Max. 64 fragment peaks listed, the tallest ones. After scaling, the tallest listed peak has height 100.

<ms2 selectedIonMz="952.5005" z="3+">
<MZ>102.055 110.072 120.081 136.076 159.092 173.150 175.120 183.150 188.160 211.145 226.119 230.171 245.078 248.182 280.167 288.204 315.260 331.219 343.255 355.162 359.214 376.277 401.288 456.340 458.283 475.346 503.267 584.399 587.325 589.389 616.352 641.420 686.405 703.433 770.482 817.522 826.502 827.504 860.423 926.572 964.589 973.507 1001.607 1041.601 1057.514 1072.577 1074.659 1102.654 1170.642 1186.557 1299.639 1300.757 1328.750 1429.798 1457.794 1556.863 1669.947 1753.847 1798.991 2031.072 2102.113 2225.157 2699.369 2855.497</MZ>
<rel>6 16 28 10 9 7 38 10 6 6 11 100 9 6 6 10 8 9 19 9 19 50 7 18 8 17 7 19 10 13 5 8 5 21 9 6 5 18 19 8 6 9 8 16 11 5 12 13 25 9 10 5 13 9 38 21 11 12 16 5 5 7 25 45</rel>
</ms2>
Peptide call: (tmt)-EVEGK(tmt)TPEEVIEYSAVFWER - 0.99
PTMs: a TMT 6/10/11-plex tag on the N-terminus and a TMT 6/10/11-plex tag on K5 | Theoretical neutral mass: 2854.4795 Da | Mass error: +0.1 ppm | Explained intensity: 51% | Cleavages seen: 11 of 19 | Protein: SWI/SNF-related matrix-associated actin-dependent regulator of chromatin subfamily A member 5 (SMARCA5, O60264) | Organism: Homo sapiens | Precursor neutral mass: 2854.480 Da | Residues whose order the peaks leave open: G4-K5, P7-E8, Y13-E19
Fragment assignments:
- 230.17: whole tag
- 2855.50: precursor+
- 175.12: y(1)+
- 1457.79: b(9)+
- 120.08: immonium F
- 1556.86: b(10)+
- 359.21: b(1)+
- 1798.99: b(12)+
- 1102.65: b(6)+
- 1328.75: b(8)+
- 1753.85: y(14)+
- 1074.66: a(6)+
- 1669.95: b(11)+
- 1057.51: y(8)+
- 1299.64: y(10)+
- 587.33: b(3)+
- 136.08: immonium Y
- 159.09: immonium W
- 1429.80: a(9)+
- 1186.56: y(9)+
- 331.22: a(1)+
- 1001.61: b(5)+
- 458.28: b(2)+
- 102.06: immonium E
- 1300.76: a(8)+
- 2102.11: b(15)-H2O+
- 2031.07: b(14)-H2O+

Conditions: The analysed material came from Homo sapiens. Enzymatic digestion was performed using trypsin. Spectra were acquired on Q Exactive HF-X. Charge deconvolution was applied to those fragments whose charge was readable.